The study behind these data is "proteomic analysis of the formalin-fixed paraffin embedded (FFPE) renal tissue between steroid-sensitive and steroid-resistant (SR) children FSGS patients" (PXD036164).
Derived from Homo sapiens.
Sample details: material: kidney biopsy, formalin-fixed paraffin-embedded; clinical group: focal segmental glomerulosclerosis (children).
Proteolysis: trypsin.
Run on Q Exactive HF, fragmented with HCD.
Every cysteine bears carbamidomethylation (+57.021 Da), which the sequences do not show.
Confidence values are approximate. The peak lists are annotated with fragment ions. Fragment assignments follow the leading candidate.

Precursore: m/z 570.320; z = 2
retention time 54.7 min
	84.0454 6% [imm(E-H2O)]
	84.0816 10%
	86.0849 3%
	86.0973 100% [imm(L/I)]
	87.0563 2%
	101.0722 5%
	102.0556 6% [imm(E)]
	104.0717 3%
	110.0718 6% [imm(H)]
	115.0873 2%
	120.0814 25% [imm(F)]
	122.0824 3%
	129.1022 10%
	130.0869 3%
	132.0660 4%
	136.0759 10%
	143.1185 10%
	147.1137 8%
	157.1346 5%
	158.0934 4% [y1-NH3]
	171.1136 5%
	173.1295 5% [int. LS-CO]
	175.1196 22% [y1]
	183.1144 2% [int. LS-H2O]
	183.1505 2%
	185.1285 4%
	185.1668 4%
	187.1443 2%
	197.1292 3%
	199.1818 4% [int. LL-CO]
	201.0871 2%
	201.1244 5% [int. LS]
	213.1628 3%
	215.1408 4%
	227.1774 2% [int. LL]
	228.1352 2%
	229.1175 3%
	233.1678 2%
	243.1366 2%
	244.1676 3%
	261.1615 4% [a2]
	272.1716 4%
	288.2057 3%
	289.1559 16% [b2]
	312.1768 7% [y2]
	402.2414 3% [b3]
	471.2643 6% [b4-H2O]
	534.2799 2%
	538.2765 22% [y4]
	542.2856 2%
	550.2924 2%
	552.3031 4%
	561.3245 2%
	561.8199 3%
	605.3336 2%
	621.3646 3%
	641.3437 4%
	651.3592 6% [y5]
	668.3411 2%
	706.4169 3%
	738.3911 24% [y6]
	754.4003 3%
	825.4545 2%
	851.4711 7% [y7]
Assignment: (fo)-FLLSLPEHR [likely, 80%]